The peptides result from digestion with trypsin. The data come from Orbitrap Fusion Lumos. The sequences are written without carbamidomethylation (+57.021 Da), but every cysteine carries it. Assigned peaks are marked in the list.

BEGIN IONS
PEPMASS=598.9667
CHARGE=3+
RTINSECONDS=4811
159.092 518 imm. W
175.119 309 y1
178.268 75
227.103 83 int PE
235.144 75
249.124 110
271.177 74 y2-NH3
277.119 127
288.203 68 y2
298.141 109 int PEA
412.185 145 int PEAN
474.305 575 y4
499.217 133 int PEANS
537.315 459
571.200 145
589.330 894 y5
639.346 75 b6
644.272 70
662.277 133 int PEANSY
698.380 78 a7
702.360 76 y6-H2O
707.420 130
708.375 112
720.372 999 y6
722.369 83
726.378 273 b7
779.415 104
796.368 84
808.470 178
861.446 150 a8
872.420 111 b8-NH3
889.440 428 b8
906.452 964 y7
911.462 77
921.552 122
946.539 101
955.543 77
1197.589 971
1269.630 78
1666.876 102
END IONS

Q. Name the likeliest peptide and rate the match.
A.
1. KVPEANSYWMDSVIR - 99%